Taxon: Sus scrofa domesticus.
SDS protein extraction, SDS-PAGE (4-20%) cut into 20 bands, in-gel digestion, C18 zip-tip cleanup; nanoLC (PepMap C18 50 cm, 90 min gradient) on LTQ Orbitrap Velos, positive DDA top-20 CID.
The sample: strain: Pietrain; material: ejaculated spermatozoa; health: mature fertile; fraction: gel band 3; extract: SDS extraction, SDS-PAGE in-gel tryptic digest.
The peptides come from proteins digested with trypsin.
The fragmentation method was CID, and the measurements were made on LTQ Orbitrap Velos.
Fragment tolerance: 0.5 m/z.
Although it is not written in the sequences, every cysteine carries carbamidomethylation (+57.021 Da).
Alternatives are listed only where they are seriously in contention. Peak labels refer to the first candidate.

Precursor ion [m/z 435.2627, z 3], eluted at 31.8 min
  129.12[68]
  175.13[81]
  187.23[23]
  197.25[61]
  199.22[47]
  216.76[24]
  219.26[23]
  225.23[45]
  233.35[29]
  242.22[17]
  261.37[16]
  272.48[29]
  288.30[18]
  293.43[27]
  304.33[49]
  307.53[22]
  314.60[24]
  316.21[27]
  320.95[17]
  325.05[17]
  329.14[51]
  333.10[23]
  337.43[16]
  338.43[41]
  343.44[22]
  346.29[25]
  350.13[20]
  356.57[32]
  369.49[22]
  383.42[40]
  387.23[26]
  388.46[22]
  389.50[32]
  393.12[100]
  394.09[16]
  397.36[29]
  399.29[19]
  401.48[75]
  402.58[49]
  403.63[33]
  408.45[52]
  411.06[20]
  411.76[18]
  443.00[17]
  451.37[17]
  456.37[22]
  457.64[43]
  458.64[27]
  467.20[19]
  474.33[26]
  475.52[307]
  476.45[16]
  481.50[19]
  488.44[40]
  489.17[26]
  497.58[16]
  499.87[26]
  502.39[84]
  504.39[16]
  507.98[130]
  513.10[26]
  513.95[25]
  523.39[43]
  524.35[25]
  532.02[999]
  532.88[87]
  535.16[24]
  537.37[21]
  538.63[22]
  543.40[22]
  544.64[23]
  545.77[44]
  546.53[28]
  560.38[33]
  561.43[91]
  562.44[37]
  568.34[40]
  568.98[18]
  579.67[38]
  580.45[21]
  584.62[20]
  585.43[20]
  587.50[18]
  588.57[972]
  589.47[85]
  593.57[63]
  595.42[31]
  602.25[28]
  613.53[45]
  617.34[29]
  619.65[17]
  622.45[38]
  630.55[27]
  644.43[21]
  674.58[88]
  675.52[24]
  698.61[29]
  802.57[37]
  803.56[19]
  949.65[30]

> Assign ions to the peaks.
- 532.02: y8++
- 588.57: y9++
- 475.52: y7++
- 561.43: y4
- 674.58: y5
- 502.39: b4
- 175.13: y1
- 304.33: y2
- 562.44: y4 M+1
- 802.57: y6
- 949.65: y7
- 630.55: b5
- 675.52: y5 M+1
- 803.56: y6 M+1

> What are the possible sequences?
1. KIIFQLEKER, 99%

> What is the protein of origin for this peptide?
Cilia and flagella associated protein 58 (CFAP58, A0A8D0IEL4), residues 433 to 442; number of other genes with the same peptide: 4.

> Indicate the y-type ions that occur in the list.
y1, y2, y4, y5, y6, y7, y8 and y9.